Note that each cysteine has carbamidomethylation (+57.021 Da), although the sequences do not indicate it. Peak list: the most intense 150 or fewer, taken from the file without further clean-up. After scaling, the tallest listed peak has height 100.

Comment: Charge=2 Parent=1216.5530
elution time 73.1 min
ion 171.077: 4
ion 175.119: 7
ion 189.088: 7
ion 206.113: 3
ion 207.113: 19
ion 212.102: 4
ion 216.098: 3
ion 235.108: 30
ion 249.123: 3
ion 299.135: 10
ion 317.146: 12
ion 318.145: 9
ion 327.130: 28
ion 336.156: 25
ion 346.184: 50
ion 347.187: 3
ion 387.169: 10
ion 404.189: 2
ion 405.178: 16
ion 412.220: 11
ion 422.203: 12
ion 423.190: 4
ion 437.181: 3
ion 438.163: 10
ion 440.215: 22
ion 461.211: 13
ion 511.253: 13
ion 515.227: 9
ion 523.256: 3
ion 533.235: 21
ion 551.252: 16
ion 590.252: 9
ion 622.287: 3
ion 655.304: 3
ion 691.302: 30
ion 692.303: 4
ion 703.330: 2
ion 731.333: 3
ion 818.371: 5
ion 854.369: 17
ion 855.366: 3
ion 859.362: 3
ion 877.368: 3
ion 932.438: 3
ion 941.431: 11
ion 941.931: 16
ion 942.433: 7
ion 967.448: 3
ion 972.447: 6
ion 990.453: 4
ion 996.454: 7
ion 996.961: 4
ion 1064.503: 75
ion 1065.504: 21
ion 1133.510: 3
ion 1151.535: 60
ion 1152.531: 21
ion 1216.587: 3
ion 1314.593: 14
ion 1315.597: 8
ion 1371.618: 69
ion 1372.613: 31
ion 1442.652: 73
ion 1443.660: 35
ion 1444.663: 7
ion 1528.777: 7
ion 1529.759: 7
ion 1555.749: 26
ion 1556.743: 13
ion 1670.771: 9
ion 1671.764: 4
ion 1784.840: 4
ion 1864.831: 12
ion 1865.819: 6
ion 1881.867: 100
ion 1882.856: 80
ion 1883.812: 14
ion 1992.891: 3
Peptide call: SFTSQPNDIAGYSPLYTEDGNR - 0.99
Chemical formula: C105H154N28O39
Mass error: -0.6 ppm
Share of listed intensity explained: 91%
Protein: Ribosome maturation factor RimM (rimM, A1B8V4)
Location: 24-45
Observed mass: 2431.091 Da
Annotated peaks: 171.077 -> internal-TS-18; 175.119 -> y1; 189.088 -> internal-TS; 207.113 -> a2; 212.102 -> internal-PN; 216.098 -> internal-SQ; 235.108 -> b2; 249.123 -> internal-FT; 299.135 -> internal-TSQ-18; 317.146 -> internal-TSQ; 318.145 -> b3-18; 327.130 -> internal-PND; 336.156 -> b3; 346.184 -> y3; 347.187 -> y3 iso1; 405.178 -> b4-18; 423.190 -> b4; 440.215 -> internal-PNDI; 461.211 -> y4; 511.253 -> internal-PNDIA; 523.256 -> a5; 533.235 -> b5-18; 551.252 -> b5; 590.252 -> y5; 691.302 -> y6; 692.303 -> y6 iso1; 854.369 -> y7; 855.366 -> y7 iso1; 859.362 -> b8-18; 877.368 -> b8; 932.438 -> y17-18^2; 941.431 -> y17^2; 941.931 -> y17^2 iso1; 942.433 -> y17^2 iso2; 967.448 -> y8; 972.447 -> b9-18; 990.453 -> b9; 996.454 -> y18-18^2; 996.961 -> y18-18^2 iso1; 1064.503 -> y9; 1065.504 -> y9 iso1; 1151.535 -> y10; 1152.531 -> y10 iso1; 1314.593 -> y11; 1315.597 -> y11 iso1; 1371.618 -> y12; 1372.613 -> y12 iso1; 1442.652 -> y13; 1443.660 -> y13 iso1; 1444.663 -> y13 iso2; 1555.749 -> y14; 1556.743 -> y14 iso1; 1670.771 -> y15; 1671.764 -> y15 iso1; 1864.831 -> y17-17; 1865.819 -> y17-17 iso1; 1881.867 -> y17; 1882.856 -> y17 iso1; 1992.891 -> y18-17

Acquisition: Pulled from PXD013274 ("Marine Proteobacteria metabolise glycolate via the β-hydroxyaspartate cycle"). The sample derives from Paracoccus denitrificans PD1222. Experimental condition: strain: PD1222; material: cells; time: mid-exponential phase; extract: SDS lysate, tryptic peptides (SP3). The proteins underwent trypsin digestion. Data acquired on Q Exactive.